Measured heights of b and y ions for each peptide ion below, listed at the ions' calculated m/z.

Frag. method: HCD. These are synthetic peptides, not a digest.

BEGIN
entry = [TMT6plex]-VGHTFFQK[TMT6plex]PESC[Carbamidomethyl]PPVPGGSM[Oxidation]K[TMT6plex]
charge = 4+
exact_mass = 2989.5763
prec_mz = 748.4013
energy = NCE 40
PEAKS
  m/z 262.163, ab 15, label b3++
  m/z 305.675, ab 3, label y3++
  m/z 312.687, ab 26, label b4++
  m/z 329.239, ab 13, label b1
  m/z 376.276, ab 41, label y1
  m/z 411.223, ab 65, label y6++
  m/z 459.755, ab 7, label b6++
  m/z 468.612, ab 29, label b8+++
  m/z 523.319, ab 31, label b3
  m/z 523.785, ab 10, label b7++
  m/z 543.977, ab 9, label b10+++
  m/z 557.810, ab 4, label y9++
  m/z 572.987, ab 4, label b11+++
  m/z 610.343, ab 4, label y3
  m/z 624.367, ab 18, label b4
  m/z 626.331, ab 3, label b12+++
  m/z 667.365, ab 12, label y4
  m/z 702.414, ab 100, label b8++
  m/z 724.386, ab 22, label y5
  m/z 771.435, ab 12, label b5
  m/z 815.461, ab 19, label b10++
  m/z 821.439, ab 65, label y6
  m/z 823.431, ab 9, label b19+++
  m/z 858.977, ab 15, label b11++
  m/z 918.503, ab 12, label b6
  m/z 920.507, ab 4, label y7
  m/z 938.993, ab 18, label b12++
  m/z 987.519, ab 4, label b13++
  m/z 1036.045, ab 3, label b14++
  m/z 1046.562, ab 13, label b7
  m/z 1162.617, ab 1, label b17++
  m/z 1403.820, ab 3, label b8
END

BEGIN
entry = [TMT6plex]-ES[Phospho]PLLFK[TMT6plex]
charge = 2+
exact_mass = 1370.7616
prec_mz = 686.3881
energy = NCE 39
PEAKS
  m/z 359.213, ab 72, label b1
  m/z 376.276, ab 86, label y1
  m/z 523.344, ab 86, label y2
  m/z 526.211, ab 23, label b2
  m/z 636.428, ab 48, label y3
  m/z 736.348, ab 5, label b4
  m/z 749.512, ab 10, label y4
  m/z 846.565, ab 100, label y5
  m/z 849.432, ab 5, label b5
  m/z 996.500, ab 2, label b6
END

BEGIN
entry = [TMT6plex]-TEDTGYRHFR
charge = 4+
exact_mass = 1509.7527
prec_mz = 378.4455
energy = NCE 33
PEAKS
  m/z 175.119, ab 20, label y1
  m/z 230.127, ab 4, label y3++
  m/z 260.142, ab 1, label y5+++
  m/z 279.149, ab 4, label y6+++
  m/z 308.177, ab 6, label y4++
  m/z 312.831, ab 3, label y7+++
  m/z 322.187, ab 13, label y2
  m/z 331.218, ab 41, label b1
  m/z 389.709, ab 23, label y5++
  m/z 418.220, ab 100, label y6++
  m/z 459.246, ab 16, label y3
  m/z 460.260, ab 43, label b2
  m/z 468.744, ab 49, label y7++
  m/z 526.257, ab 18, label y8++
  m/z 526.764, ab 9, label b7++
  m/z 575.287, ab 38, label b3
END

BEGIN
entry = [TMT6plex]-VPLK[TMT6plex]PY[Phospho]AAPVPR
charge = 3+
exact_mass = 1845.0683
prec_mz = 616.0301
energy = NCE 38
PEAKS
  m/z 175.119, ab 18, label y1
  m/z 272.172, ab 58, label y2
  m/z 329.239, ab 100, label b1
  m/z 371.240, ab 1, label y3
  m/z 426.291, ab 2, label b2
  m/z 448.820, ab 66, label b4++
  m/z 468.293, ab 15, label y4
  m/z 475.728, ab 13, label y8++
  m/z 539.375, ab 5, label b3
  m/z 610.367, ab 6, label y6
  m/z 618.862, ab 2, label b6++
  m/z 654.380, ab 13, label b7++
  m/z 689.899, ab 19, label b8++
  m/z 710.899, ab 3, label y10++
  m/z 759.426, ab 45, label y11++
  m/z 787.959, ab 8, label b10++
  m/z 836.486, ab 2, label b11++
  m/z 896.633, ab 2, label b4
  m/z 950.450, ab 23, label y8
END

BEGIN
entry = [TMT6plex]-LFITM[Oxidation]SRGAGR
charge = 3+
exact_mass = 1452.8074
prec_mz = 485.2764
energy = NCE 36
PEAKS
  m/z 175.119, ab 31, label y1
  m/z 232.140, ab 5, label y2
  m/z 258.654, ab 15, label y5++
  m/z 302.170, ab 23, label y6++
  m/z 303.178, ab 6, label y3
  m/z 343.254, ab 41, label b1
  m/z 360.199, ab 45, label y4
  m/z 426.211, ab 1, label y8++
  m/z 482.753, ab 2, label y9++
  m/z 490.323, ab 100, label b2
  m/z 547.815, ab 8, label b7++
  m/z 556.287, ab 7, label y10++
  m/z 603.407, ab 51, label b3
  m/z 611.844, ab 1, label b9++
  m/z 640.355, ab 6, label b10++
  m/z 704.454, ab 20, label b4
END

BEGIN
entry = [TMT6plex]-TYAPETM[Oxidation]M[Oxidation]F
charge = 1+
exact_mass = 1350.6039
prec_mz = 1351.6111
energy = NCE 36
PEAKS
  m/z 313.122, ab 5, label y2
  m/z 331.218, ab 47, label b1
  m/z 460.157, ab 1, label y3
  m/z 494.281, ab 92, label b2
  m/z 565.318, ab 100, label b3
  m/z 662.371, ab 7, label b4
  m/z 787.300, ab 2, label y6
  m/z 791.414, ab 26, label b5
  m/z 892.461, ab 18, label b6
  m/z 1039.497, ab 1, label b7
END